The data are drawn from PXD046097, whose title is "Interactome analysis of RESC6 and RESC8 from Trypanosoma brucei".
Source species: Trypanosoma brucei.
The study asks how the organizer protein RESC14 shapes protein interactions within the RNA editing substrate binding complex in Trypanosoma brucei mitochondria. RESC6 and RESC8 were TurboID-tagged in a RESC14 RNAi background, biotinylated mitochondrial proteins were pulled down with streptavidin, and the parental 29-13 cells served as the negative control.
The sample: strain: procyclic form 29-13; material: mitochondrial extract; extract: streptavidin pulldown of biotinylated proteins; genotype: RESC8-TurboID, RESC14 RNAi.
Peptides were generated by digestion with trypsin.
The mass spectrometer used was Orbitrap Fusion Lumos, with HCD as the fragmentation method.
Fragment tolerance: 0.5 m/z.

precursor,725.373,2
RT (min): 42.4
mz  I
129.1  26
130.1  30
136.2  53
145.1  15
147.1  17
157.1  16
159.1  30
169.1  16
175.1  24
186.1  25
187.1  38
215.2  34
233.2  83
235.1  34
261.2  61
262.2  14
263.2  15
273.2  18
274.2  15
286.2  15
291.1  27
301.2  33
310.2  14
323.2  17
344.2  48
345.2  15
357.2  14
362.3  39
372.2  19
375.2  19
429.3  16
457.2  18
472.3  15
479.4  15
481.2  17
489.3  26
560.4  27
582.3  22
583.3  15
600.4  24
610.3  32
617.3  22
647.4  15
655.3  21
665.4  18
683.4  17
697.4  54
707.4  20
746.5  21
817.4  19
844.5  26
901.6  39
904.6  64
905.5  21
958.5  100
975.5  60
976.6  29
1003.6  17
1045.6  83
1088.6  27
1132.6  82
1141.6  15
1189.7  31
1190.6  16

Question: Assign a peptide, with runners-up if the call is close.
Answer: FLTLASAEQNNNK (prob. 99%)

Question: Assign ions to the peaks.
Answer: 147.1 = y1; 375.2 = y3; 489.3 = y4; 617.3 = y5; 746.5 = y6; 817.4 = y7; 904.6 = y8; 975.5 = y9; 1088.6 = y10; 1189.7 = y11; 362.3 = b3; 129.1 = y1-H2O; 357.2 = y3-H2O; 472.3 = y4-NH3; 600.4 = y5-NH3; 958.5 = y9-NH3; 344.2 = b3-H2O; 233.2 = a2; 261.2 = y2 or b2; 905.5 = y8 M+1; 976.6 = y9 M+1; 1190.6 = y11 M+1

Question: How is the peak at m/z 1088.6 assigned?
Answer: The signal at m/z 1088.6 is annotated y10: the last 10 residues (LASAEQNNNK), charge 1+.

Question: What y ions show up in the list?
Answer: y1, y3, y4, y5, y6, y7, y8, y9, y10 and y11.

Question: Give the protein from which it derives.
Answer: Uncharacterized protein (Tb03.3K10.230, Q57V66), residues 63 to 75.

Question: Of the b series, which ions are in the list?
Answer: b3.